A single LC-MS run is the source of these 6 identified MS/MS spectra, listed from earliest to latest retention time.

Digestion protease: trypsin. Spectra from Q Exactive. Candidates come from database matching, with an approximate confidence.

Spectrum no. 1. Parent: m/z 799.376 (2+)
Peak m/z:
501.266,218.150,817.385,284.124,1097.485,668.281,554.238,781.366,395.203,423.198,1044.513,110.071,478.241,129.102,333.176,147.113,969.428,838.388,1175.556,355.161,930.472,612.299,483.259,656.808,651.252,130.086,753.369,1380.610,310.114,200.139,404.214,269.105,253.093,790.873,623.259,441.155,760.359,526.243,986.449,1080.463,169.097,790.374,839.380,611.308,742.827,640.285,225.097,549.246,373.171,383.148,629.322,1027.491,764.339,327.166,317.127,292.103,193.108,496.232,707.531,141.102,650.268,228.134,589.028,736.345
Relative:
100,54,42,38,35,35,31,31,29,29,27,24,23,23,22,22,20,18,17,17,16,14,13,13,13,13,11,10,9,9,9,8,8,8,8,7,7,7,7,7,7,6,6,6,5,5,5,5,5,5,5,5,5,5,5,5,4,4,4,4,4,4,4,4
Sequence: IGDHMNIGMQPADAK
How sure: 0.99
Runners-up: nothing close
What each peak is: 147.11 y1+, 218.15 y2+, 333.18 y3+, 404.21 y4+, 501.27 y5+, 629.32 y6+, 760.36 y7+, 817.39 y8+, 930.47 y9+, 1044.51 y10+, 1175.56 y11+, 656.81 y12++, 742.83 y14++, 423.20 b4+, 554.24 b5+, 668.28 b6+, 781.37 b7+, 838.39 b8+, 969.43 b9+, 1097.49 b10+, 549.25 b10++, 1380.61 b13+, 129.10 y1-H2O+, 130.09 y1-NH3+, 200.14 y2-H2O+, 483.26 y5-H2O+, 611.31 y6-H2O+, 612.30 y6-NH3+, 1027.49 y10-NH3+, 650.27 b6-H2O+, 651.25 b6-NH3+, 764.34 b7-NH3+, 1080.46 b10-NH3+, 395.20 a4+, 526.24 a5+, 640.29 a6+, 753.37 a7+, 790.37 precursor-H2O++, 141.10 int. PA-CO, 169.10 int. PA, 225.10 int. DH-CO, 228.13 int. NI, 253.09 int. DH, 269.11 int. HM, 284.12 int. PAD, 310.11 int. GDH, 317.13 int. GMQ, 355.16 int. PADA, 383.15 int. HMN, 441.16 int. GDHM, 496.23 int. HMNI, 110.07 imm H, 790.87 precursor-H2O++ 13C

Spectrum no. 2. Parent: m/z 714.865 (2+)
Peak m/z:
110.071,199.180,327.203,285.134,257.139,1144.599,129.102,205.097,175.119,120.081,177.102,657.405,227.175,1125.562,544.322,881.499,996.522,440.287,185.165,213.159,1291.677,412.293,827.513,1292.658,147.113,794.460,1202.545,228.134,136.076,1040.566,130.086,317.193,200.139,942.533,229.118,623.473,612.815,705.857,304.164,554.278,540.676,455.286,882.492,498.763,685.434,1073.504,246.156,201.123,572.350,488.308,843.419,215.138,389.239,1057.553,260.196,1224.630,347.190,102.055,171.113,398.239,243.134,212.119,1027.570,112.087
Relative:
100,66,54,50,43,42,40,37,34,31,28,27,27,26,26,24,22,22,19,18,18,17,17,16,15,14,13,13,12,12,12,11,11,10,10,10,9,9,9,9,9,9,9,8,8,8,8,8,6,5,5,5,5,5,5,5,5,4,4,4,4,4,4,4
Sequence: HFSDDAAIVGGIAR
How sure: 0.99
Runners-up: nothing close
What each peak is: 175.12 y1+, 246.16 y2+, 572.35 y6+, 685.43 y7+, 827.51 y9+, 942.53 y10+, 1057.55 y11+, 1144.60 y12+, 1291.68 y13+, 285.13 b2+, 257.14 a2+, 705.86 precursor-H2O++, 228.13 int. GGI, 327.20 int. IVGG, 110.07 imm H, 112.09 imm R-NH3, 120.08 imm F

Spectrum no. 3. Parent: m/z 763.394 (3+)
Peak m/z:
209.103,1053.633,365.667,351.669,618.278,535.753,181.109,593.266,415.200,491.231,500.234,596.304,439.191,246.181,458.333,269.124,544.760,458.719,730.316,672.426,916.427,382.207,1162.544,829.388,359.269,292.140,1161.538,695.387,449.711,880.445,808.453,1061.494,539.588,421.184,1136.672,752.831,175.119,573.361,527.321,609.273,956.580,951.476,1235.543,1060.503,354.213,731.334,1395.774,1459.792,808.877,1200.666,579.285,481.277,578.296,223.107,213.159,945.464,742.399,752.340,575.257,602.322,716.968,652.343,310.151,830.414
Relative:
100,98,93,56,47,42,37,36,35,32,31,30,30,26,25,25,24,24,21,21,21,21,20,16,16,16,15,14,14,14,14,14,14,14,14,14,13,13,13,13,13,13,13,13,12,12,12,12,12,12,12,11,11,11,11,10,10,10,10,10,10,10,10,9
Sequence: HATEPGHVSTAM[Oxidation]PGNIVDVLVK
How sure: 0.99
Runners-up: nothing close
What each peak is: 246.18 y2+, 359.27 y3+, 458.33 y4+, 573.36 y5+, 672.43 y6+, 956.58 y9+, 1053.63 y10+, 527.32 y10++, 1200.67 y11+, 1459.79 y14+, 209.10 b2+, 310.15 b3+, 439.19 b4+, 593.27 b6+, 365.67 b7++, 829.39 b8+, 415.20 b8++, 916.43 b9+, 458.72 b9++, 544.76 b11++, 1235.54 b12+, 618.28 b12++, 752.34 b15++, 808.88 b16++, 1136.67 y11-CH4SO+, 292.14 b3-H2O+, 421.18 b4-H2O+, 575.26 b6-H2O+, 449.71 b9-H2O++, 500.23 b10-H2O++, 535.75 b11-H2O++, 609.27 b12-H2O++, 181.11 a2+, 213.16 int. IV, 269.12 int. PGN, 382.21 int. PGNI, 481.28 int. PGNIV, 579.29 int. PGHVST, 596.30 int. PGNIVD

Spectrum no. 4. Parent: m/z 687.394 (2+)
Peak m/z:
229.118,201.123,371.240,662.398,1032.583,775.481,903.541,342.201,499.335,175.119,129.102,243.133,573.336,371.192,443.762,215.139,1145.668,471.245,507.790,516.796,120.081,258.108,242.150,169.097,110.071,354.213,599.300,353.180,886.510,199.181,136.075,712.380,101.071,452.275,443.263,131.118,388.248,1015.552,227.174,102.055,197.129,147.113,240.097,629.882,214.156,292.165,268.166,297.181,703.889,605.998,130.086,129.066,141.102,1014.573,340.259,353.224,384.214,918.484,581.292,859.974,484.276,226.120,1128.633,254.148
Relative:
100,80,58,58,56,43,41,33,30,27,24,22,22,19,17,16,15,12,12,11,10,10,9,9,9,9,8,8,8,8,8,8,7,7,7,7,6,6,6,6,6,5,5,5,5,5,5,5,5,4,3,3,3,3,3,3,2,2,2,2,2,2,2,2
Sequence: DLLEQLYKPVR
How sure: 0.99
Runners-up: nothing close
What each peak is: 175.12 y1+, 371.24 y3+, 499.34 y4+, 662.40 y5+, 775.48 y6+, 388.25 y6++, 903.54 y7+, 452.28 y7++, 1032.58 y8+, 516.80 y8++, 1145.67 y9+, 573.34 y9++, 629.88 y10++, 229.12 b2+, 342.20 b3+, 471.25 b4+, 599.30 b5+, 712.38 b6+, 354.21 y3-NH3+, 886.51 y7-NH3+, 443.76 y7-NH3++, 1014.57 y8-H2O+, 1015.55 y8-NH3+, 507.79 y8-H2O++, 1128.63 y9-NH3+, 581.29 b5-H2O+, 201.12 a2+, 197.13 int. PV, 199.18 int. LL-CO, 214.16 int. QL-CO, 215.14 int. LE-CO, 227.17 int. LL, 240.10 int. EQ-H2O, 242.15 int. QL, 243.13 int. LE, 258.11 int. EQ, 292.17 int. YK, 353.18 int. LEQ-H2O, 371.19 int. LEQ, 484.28 int. LLEQ, 101.07 imm Q, 102.06 imm E, 136.08 imm Y

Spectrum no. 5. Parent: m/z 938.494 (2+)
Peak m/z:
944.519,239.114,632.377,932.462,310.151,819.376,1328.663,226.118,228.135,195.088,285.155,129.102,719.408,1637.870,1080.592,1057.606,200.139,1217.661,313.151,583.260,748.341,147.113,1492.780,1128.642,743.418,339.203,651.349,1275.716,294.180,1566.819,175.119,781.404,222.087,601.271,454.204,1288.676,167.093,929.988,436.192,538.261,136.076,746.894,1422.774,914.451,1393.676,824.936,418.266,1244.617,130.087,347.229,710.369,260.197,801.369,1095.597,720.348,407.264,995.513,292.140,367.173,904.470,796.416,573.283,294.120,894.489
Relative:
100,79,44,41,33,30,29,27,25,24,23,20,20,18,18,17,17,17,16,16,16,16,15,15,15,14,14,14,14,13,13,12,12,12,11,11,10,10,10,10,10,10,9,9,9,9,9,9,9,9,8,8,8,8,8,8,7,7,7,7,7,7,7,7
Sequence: THAGSFFALPQSPQLFK
How sure: 0.99
Runners-up: nothing close
What each peak is: 147.11 y1+, 294.18 y2+, 407.26 y3+, 632.38 y5+, 719.41 y6+, 944.52 y8+, 1057.61 y9+, 1128.64 y10+, 1275.72 y11+, 1422.77 y12+, 1566.82 y14+, 1637.87 y15+, 239.11 b2+, 310.15 b3+, 367.17 b4+, 454.20 b5+, 601.27 b6+, 748.34 b7+, 819.38 b8+, 932.46 b9+, 1244.62 b12+, 129.10 y1-H2O+, 130.09 y1-NH3+, 1492.78 y13-NH3+, 746.89 y13-NH3++, 292.14 b3-H2O+, 436.19 b5-H2O+, 583.26 b6-H2O+, 801.37 b8-H2O+, 914.45 b9-H2O+, 720.35 a7+, 904.47 a9+, 226.12 int. PQ, 313.15 int. PQS, 339.20 int. LPQ, 538.26 int. PQSPQ, 651.35 int. PQSPQL
Apparently also in the isolation window: NLGVGFAHSVIAYEASLK [z=2] - 228.14 b2+, 260.20 y2+, 285.16 b3+, 347.23 y3+, 418.27 y4+, 710.37 y6+, 781.40 y7+, 894.49 y8+, 1080.59 y10+, 1095.60 b11+

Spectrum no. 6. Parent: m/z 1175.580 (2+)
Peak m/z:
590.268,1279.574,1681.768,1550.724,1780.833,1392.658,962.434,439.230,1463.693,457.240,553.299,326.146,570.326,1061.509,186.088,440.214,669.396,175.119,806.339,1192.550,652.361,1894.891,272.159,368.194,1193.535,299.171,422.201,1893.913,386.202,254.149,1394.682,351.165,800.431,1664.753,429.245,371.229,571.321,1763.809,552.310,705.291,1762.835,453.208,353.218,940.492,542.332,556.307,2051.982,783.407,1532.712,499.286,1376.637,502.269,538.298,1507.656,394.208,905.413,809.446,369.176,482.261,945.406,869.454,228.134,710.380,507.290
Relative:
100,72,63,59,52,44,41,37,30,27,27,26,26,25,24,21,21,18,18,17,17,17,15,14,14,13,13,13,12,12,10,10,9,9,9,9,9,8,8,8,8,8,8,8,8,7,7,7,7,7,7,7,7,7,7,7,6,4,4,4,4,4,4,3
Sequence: ANISAIVMSAISMVGVTDHYDR
How sure: 0.98
Runners-up: nothing close
What each peak is: 175.12 y1+, 453.21 y3+, 590.27 y4+, 705.29 y5+, 806.34 y6+, 905.41 y7+, 962.43 y8+, 1061.51 y9+, 1192.55 y10+, 1279.57 y11+, 1392.66 y12+, 1463.69 y13+, 1550.72 y14+, 1681.77 y15+, 1780.83 y16+, 1893.91 y17+, 2051.98 y19+, 186.09 b2+, 299.17 b3+, 386.20 b4+, 457.24 b5+, 570.33 b6+, 669.40 b7+, 800.43 b8+, 945.41 y8-NH3+, 1532.71 y14-H2O+, 1664.75 y15-NH3+, 1762.84 y16-H2O+, 1763.81 y16-NH3+, 368.19 b4-H2O+, 369.18 b4-NH3+, 439.23 b5-H2O+, 440.21 b5-NH3+, 552.31 b6-H2O+, 553.30 b6-NH3+, 652.36 b7-NH3+, 783.41 b8-NH3+, 869.45 b9-H2O+, 940.49 b10-H2O+, 429.25 a5+, 542.33 a6+, 228.13 int. NI, 254.15 int. ISA-H2O, 272.16 int. ISA, 371.23 int. SAIV